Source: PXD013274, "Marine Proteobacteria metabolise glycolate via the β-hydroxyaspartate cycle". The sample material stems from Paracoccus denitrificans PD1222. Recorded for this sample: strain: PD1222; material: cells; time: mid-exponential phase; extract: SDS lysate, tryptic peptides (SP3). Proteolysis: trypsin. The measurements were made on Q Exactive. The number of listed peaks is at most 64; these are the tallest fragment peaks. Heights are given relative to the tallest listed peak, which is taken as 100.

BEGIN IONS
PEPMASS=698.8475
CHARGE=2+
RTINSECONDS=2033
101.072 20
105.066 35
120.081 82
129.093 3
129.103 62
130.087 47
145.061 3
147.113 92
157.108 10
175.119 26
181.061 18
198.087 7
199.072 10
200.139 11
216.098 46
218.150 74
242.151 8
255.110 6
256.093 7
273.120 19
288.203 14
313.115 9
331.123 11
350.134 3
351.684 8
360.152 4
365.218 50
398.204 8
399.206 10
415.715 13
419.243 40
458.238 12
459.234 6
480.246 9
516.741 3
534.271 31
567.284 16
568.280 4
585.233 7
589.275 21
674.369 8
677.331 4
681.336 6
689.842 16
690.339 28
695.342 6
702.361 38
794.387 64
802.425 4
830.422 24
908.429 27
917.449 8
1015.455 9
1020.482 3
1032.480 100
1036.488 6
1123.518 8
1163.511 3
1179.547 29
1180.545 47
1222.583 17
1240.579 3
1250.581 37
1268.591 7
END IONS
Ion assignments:
147.113	y1 +K
218.150	y2 +A
365.218	y3 +F
480.246	y4 +D
567.284	y5 +S
695.342	y6 +Q
1240.579	y11
458.238	b4
589.275	b5 +M
702.361	b6 +I
351.684	b6++
830.422	b7 +Q
415.715	b7++
917.449	b8 +S
459.234	b8++
1032.480	b9 +D
516.741	b9++
1179.547	b10 +F
1250.581	b11 +A
129.103	y1-H2O
130.087	y1-NH3
200.139	y2-H2O
677.331	y6-H2O
1222.583	y11-H2O
1015.455	b9-NH3
674.369	a6
802.425	a7
689.842	precursor-H2O++
690.339	precursor-NH3++
198.087	internal-QS-H2O
216.098	internal-QS
242.151	internal-IQ
313.115	internal-QSD-H2O
331.123	internal-QSD
350.134	internal-SDF
101.072	imm(Q)
120.081	imm(F)
Likeliest peptide: RTAEMIQSDFAK, probability 99%
Formula: C59H97N17O20S; Theoretical neutral mass: 1395.6816 Da; Error: -0.9 ppm; Matched intensity: 69%; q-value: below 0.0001; Protein's organism: Paracoccus denitrificans; Measured neutral mass: 1395.680 Da